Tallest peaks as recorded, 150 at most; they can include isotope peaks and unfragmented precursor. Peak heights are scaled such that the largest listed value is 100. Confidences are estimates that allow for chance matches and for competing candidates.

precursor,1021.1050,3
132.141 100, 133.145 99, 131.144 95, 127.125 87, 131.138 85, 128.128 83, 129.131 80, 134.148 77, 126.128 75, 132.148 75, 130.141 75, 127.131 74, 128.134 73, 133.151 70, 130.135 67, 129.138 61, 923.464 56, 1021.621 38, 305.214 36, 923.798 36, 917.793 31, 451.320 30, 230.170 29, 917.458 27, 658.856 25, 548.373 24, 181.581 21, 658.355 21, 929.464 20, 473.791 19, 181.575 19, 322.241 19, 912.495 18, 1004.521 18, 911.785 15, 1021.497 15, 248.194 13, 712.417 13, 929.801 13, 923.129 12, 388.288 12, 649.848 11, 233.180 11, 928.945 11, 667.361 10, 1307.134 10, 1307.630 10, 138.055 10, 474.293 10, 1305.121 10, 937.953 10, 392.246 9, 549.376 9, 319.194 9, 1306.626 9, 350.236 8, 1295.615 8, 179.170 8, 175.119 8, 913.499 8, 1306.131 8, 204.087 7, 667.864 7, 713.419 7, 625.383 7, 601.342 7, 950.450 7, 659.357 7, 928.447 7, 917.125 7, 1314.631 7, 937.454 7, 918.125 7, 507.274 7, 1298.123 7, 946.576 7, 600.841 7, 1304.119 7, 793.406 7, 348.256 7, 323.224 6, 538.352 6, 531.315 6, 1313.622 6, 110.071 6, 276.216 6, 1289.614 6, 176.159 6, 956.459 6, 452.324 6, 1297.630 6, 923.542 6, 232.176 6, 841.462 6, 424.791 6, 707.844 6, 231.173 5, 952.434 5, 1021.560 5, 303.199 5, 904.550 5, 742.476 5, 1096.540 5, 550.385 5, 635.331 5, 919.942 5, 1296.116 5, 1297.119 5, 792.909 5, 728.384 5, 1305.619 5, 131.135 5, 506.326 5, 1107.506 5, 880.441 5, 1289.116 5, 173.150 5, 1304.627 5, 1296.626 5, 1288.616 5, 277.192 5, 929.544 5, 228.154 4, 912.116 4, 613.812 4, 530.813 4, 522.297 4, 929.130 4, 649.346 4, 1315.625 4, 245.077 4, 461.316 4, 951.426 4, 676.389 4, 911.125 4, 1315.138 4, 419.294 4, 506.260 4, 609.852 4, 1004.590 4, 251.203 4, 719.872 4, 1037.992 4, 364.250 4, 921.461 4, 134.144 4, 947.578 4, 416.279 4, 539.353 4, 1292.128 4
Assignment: [TMTpro]-RLRTDNASDAS[Phospho]ES[Phospho]S[Phospho]DAESSSK[TMTpro]
Certainty: 35%
Could also be: [TMTpro]-RLRTDNAS[Phospho]DASES[Phospho]S[Phospho]DAESSSK[TMTpro] 30%; [TMTpro]-RLRTDNAS[Phospho]DAS[Phospho]ESS[Phospho]DAESSSK[TMTpro] 20%; [TMTpro]-RLRTDNAS[Phospho]DAS[Phospho]ES[Phospho]SDAESSSK[TMTpro] 10%
These differ only in where the modification sits.
Source protein: Probable JmjC domain-containing histone demethylation protein 2C (Jmjd1c, Q69ZK6)
Location: 184-204
Labelled peaks (first sequence):
126.13  tag reporter
127.13  tag reporter
127.13  tag reporter
128.13  tag reporter
128.13  tag reporter
129.13  tag reporter
129.14  tag reporter
130.14  tag reporter
130.14  tag reporter
131.14  tag reporter
131.14  tag reporter
131.14  tag reporter
132.14  tag reporter
132.15  tag reporter
133.15  tag reporter
133.15  tag reporter
134.14  tag reporter
134.15  tag reporter
305.21  cleaved tag
416.28  b4++
451.32  y1
452.32  y1 isotope
461.32  b1
473.79  b5++
474.29  b5++ isotope
522.30  b6-NH3++
530.81  b6++
538.35  y2
539.35  y2 isotope
600.84  b8-H2O++
601.34  b8-H2O++ isotope
609.85  b8++
625.38  y3
658.36  b9-H2O++
658.86  b9-H2O++ isotope
659.36  b9-H2O++ 2nd isotope
667.36  b9++
667.86  b9++ isotope
712.42  y4
713.42  y4 isotope
841.46  y5
912.50  y6
913.50  y6 isotope
929.54  b5-NH3
946.58  b5
947.58  b5 isotope
1096.54  y8-H3PO4

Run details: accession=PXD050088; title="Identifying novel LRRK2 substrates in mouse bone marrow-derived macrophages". The sample comes from Mus musculus. The study asks how the Parkinson's disease-linked LRRK2 G2019S variant, and a kinase-dead D1994A mutant, change LRRK2 substrate phosphorylation in mouse bone marrow-derived macrophages after lysosomal damage. Wild-type and mutant macrophages, untreated or treated with LLOMe, were compared by TMTpro 16-plex proteomics and phosphoproteomics with four replicates per condition. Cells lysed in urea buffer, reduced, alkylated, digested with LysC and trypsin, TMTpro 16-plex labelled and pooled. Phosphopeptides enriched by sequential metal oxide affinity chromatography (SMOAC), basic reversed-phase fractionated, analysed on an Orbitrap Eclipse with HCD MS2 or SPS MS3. Sample details: material: bone marrow-derived macrophages. Proteins were digested with trypsin. Acquired on Orbitrap Eclipse with HCD.